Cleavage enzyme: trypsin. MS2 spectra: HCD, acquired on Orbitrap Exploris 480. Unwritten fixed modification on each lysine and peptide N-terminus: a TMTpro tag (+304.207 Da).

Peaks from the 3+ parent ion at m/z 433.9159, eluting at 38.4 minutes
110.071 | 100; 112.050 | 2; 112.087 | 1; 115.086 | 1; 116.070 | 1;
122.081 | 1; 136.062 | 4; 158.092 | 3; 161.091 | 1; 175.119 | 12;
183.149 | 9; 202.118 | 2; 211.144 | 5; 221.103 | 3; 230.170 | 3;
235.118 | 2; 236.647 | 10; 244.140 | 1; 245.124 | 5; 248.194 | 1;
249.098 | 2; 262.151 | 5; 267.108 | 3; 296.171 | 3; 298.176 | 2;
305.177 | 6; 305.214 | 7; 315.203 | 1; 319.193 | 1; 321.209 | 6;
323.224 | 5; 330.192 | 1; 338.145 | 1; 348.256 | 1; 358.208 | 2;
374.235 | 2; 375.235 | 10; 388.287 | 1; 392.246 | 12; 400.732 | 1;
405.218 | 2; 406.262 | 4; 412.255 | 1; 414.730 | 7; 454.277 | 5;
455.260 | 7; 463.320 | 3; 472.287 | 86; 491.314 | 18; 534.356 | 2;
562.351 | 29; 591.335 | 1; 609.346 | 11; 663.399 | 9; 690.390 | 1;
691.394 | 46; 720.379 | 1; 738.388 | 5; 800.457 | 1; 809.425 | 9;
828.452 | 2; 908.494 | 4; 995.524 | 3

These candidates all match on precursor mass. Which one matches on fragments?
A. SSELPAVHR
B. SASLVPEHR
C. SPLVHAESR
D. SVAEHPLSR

Option D. Matched fragment ions of the b and y series: 3 for A, 4 for B, 4 for C and 17 for D.

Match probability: 99%
Peak annotations: [(110.071, "Imm-H"), (112.087, "Imm-R-NH3"), (158.092, "y1-NH3"), (175.119, "y1"), (183.149, "PL-CO internal"), (211.144, "PL internal"), (235.118, "HP internal"), (236.647, "y4^2"), (244.140, "y2-H2O"), (245.124, "y2-NH3"), (249.098, "EH-H2O internal"), (262.151, "y2"), (267.108, "EH internal"), (296.171, "y5-H2O^2"), (298.176, "PLS internal"), (305.177, "y5^2"), (305.214, "cleaved tag"), (338.145, "AEH internal"), (358.208, "y3-NH3"), (375.235, "y3"), (392.246, "b1"), (405.218, "y7^2"), (414.730, "b5^2"), (454.277, "y4-H2O"), (455.260, "y4-NH3"), (463.320, "a2"), (472.287, "y4"), (491.314, "b2"), (534.356, "a3"), (562.351, "b3"), (591.335, "y5-H2O"), (609.346, "y5"), (663.399, "a4"), (691.394, "b4"), (720.379, "y6-H2O"), (738.388, "y6"), (800.457, "a5"), (809.425, "y7"), (828.452, "b5"), (908.494, "y8")]